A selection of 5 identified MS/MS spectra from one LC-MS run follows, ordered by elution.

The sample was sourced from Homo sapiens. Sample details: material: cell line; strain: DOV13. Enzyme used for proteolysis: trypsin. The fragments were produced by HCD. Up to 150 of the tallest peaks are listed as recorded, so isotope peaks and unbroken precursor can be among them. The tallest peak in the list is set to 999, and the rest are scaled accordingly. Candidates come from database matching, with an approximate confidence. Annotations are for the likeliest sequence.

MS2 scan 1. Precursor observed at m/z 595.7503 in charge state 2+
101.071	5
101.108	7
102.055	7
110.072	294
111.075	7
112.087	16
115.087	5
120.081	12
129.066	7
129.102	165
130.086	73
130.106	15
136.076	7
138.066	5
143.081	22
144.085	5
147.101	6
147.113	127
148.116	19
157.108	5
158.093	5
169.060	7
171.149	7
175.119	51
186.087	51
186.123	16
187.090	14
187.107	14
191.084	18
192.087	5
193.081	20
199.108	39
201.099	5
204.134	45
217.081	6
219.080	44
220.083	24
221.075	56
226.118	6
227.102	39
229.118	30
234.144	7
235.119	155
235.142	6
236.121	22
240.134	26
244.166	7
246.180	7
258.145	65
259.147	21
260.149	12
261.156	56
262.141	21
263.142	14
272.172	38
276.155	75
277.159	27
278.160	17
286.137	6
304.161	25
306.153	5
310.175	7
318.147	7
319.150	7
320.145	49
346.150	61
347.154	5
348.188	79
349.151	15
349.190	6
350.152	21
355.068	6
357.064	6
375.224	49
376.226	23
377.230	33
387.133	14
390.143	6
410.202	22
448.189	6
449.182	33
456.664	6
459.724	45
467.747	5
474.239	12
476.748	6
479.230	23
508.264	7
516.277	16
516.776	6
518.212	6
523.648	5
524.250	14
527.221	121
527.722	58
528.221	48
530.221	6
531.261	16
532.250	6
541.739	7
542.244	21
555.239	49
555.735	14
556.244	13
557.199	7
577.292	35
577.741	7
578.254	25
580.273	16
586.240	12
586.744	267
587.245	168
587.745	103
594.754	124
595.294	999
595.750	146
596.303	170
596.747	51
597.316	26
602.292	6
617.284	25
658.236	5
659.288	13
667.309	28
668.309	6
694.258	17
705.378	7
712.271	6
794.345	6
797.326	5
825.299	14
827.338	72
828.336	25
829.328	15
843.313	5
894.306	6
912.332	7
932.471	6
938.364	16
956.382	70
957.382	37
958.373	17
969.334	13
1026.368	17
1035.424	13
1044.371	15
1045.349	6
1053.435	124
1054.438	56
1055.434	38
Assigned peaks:
147.113  y1 +K
204.134  y2 +G
261.156  y3 +G
348.188  y4 +S
479.230  y5 +M
580.273  y6 +T
667.309  y7 +S
827.338  y8 +C[+57.0215]
956.382  y9 +E
1053.435  y10 +P
527.221  y10++
235.119  b2 +HP
712.271  b6
843.313  b7 +M
129.102  y1-H2O
130.086  y1-NH3
186.123  y2-H2O
187.107  y2-NH3
938.364  y9-H2O
1035.424  y10-H2O
518.212  y10-H2O++
346.150  b3-H2O
694.258  b6-H2O
825.299  b7-H2O
912.332  b8-H2O
1026.368  b10-H2O
586.744  parent-H2O++
595.750  parent++
191.084  internal MS-CO
199.108  internal PE-CO
219.080  internal MS
227.102  internal PE
387.133  internal PEC[+57.0215]
101.108  imm. K
102.055  imm. E
110.072  imm. H
111.075  imm. H M+1
130.106  y1-H2O M+1
148.116  y1 M+1
192.087  internal MS-CO M+1
236.121  b2 M+1
347.154  b3-H2O M+1
349.190  y4 M+1
527.722  y10++ M+1
528.221  y10++ M+2
587.245  parent-H2O++ M+1
587.745  parent-H2O++ M+2
668.309  y7 M+1
828.336  y8 M+1
957.382  y9 M+1
1054.438  y10 M+1
1055.434  y10 M+2
Top candidate: HPEC[+57.0215]STMSGGK 99%
Molecular formula: C46H75N15O18S2; Monoisotopic mass: 1189.4856 Da; Matched intensity: 49%

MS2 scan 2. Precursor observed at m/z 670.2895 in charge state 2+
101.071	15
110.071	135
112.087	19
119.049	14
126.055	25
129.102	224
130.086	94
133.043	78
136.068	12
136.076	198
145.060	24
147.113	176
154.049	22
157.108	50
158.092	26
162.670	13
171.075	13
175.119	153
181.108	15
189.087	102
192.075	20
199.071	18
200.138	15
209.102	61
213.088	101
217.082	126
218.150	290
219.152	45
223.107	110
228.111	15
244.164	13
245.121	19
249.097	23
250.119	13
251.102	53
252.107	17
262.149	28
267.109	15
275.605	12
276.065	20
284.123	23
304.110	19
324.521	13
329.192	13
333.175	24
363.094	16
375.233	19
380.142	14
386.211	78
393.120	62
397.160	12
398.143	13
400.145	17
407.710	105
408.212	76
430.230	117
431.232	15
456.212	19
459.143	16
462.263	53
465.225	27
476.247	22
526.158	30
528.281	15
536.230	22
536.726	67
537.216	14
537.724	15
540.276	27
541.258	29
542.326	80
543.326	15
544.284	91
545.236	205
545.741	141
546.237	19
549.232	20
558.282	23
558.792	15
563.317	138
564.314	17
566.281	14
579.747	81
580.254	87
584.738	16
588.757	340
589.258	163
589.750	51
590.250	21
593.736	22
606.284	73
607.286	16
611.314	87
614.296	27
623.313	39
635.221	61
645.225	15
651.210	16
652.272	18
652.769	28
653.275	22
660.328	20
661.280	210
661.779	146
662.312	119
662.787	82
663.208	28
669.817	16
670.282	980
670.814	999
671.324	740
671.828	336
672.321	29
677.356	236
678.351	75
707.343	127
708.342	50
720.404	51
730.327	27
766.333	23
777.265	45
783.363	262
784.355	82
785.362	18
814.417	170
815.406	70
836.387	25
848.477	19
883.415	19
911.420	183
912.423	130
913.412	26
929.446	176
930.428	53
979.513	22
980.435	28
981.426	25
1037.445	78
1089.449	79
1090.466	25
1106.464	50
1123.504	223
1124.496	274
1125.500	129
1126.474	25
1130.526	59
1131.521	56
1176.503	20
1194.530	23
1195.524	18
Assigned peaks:
175.119  y1 +R
262.149  y2 +S
375.233  y3 +L
462.263  y4 +S
563.317  y5 +T
677.356  y6 +N
814.417  y7 +H
407.710  y7++
929.446  y8 +D
465.225  y8++
545.236  y9++ +C[+57.0215]
1176.503  y10 +S
588.757  y10++
251.102  b2 +YS
526.158  b4 +C[+57.0215]D
663.208  b5 +H
777.265  b6 +N
157.108  y1-H2O
158.092  y1-NH3
245.121  y2-NH3
660.328  y6-NH3
911.420  y8-H2O
456.212  y8-H2O++
536.230  y9-H2O++
536.726  y9-NH3++
579.747  y10-H2O++
580.254  y10-NH3++
393.120  b3-H2O
223.107  a2
635.221  a5
661.280  parent-H2O++
670.282  parent++
171.075  internal TS-H2O
189.087  internal TS
252.107  internal HN
276.065  internal C[+57.0215]D
363.094  internal SC[+57.0215]D
110.071  imm. H
112.087  imm. R-NH3
133.043  imm. C(cam)
136.076  imm. Y
408.212  y7++ M+1
545.741  y9++ M+1
589.258  y10++ M+1
661.779  parent-H2O++ M+1
912.423  y8-H2O M+1
Top candidate: YSC[+57.0215]DHNTSLSR 99%
Molecular formula: C53H82N18O21S; Monoisotopic mass: 1338.5623 Da; Matched intensity: 42%

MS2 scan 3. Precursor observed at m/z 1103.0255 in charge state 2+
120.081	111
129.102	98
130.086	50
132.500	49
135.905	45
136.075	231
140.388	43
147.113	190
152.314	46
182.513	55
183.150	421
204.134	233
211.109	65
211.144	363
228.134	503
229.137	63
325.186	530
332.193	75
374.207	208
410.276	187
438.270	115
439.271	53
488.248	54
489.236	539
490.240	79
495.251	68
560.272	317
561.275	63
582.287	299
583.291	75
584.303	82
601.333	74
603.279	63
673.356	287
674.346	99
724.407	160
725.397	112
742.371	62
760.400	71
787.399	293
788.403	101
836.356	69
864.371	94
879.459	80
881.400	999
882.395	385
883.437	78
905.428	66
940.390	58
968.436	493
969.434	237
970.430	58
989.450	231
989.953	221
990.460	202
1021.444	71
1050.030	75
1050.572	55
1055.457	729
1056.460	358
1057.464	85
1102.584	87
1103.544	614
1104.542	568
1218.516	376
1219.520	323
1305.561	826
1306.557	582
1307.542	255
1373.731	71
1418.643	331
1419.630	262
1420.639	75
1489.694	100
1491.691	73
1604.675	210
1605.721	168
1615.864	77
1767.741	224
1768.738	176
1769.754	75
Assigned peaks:
147.113  y1 +K
204.134  y2 +G
332.193  y3 +Q
495.251  y4 +Y
582.287  y5 +S
881.400  y8 +PSD
968.436  y9 +S
1055.457  y10 +S
1218.516  y11 +Y
1305.561  y12 +S
1418.643  y13 +L
1489.694  y14 +A
989.450  y18++
228.134  b2 +IN
325.186  b3 +P
438.270  b4 +I
601.333  b5 +Y
787.399  b7 +DA
129.102  y1-H2O
130.086  y1-NH3
864.371  y8-NH3
211.109  b2-NH3
584.303  b5-NH3
1491.691  b14-NH3
410.276  a4
183.150  internal PI-CO
211.144  internal PI
374.207  internal PIY
488.248  internal NPIY
489.236  internal PIYD
560.272  internal PIYDA
673.356  internal PIYDAL
136.075  imm. Y
229.137  b2 M+1
439.271  b4 M+1
490.240  internal PIYD M+1
561.275  internal PIYDA M+1
583.291  y5 M+1
788.403  b7 M+1
882.395  y8 M+1
969.434  y9 M+1
970.430  y9 M+2
989.953  y18++ M+1
990.460  y18++ M+2
1056.460  y10 M+1
1057.464  y10 M+2
1219.520  y11 M+1
1306.557  y12 M+1
Top candidate: INPIYDALSYSSPSDSYQGK 99%
Molecular formula: C98H145N23O35; Monoisotopic mass: 2204.0273 Da; Matched intensity: 74%

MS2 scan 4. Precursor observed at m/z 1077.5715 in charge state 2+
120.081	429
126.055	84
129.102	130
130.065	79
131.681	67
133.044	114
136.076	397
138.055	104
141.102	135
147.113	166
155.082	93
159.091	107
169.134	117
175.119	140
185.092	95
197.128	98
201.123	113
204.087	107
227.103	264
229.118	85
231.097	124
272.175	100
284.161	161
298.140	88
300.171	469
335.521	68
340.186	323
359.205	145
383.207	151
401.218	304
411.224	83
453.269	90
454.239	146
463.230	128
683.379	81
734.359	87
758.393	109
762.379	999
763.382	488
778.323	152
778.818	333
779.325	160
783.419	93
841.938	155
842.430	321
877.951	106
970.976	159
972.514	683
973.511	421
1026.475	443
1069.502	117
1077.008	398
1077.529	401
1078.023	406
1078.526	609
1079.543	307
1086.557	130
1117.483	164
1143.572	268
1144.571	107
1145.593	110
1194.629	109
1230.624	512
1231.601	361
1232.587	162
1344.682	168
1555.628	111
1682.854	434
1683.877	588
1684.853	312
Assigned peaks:
147.113  y1 +K
463.230  y4 +GMQ
762.379  y7 +PTT
972.514  y9 +PL
1086.557  y10 +N
1143.572  y11 +G
1230.624  y12 +S
1682.854  y16
841.938  y16++
300.171  b2 +LW
401.218  b3 +T
129.102  y1-H2O
383.207  b3-H2O
454.239  b4-H2O
272.175  a2
298.140  internal APE
340.186  internal PEL
411.224  internal APEL
453.269  internal PELL
159.091  imm. W
763.382  y7 M+1
973.511  y9 M+1
1144.571  y11 M+1
Top candidate: LWTAPELLSGNPLPTTGMQK 99%
Molecular formula: C97H156N24O29S; Monoisotopic mass: 2153.1191 Da; Matched intensity: 41%

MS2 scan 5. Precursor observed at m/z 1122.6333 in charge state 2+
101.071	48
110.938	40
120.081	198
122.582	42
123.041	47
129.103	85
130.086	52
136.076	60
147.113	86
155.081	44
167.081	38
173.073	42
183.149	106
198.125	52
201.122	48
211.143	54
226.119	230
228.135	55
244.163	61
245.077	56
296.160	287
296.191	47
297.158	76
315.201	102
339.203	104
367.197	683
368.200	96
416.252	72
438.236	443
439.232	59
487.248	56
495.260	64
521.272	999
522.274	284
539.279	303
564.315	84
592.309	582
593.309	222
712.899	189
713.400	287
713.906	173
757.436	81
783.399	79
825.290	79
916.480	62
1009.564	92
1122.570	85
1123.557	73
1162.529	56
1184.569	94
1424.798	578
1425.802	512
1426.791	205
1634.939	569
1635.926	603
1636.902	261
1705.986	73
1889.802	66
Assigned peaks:
147.113  y1 +K
315.201  y3 +PA
416.252  y4 +T
757.436  y7 +DLI
1424.798  y14
712.899  y14++
1634.939  y16 +PI
1705.986  y17 +A
296.160  b3 +[-17.0265]-QLA
367.197  b4 +A
438.236  b5 +A
539.279  b6 +T
129.103  y1-H2O
130.086  y1-NH3
201.122  y2-NH3
521.272  b6-H2O
592.309  b7-H2O
339.203  a4
155.081  internal PG
183.149  internal PI-CO
211.143  internal PI
226.119  internal PGA
101.071  imm. Q
368.200  b4 M+1
522.274  b6-H2O M+1
593.309  b7-H2O M+1
713.400  y14++ M+1
713.906  y14++ M+2
1425.802  y14 M+1
Top candidate: [-17.0265]-QLAAATAPIPGATLLDDLITPAK 90%
Molecular formula: C102H170N24O32; Monoisotopic mass: 2243.2413 Da; Matched intensity: 72%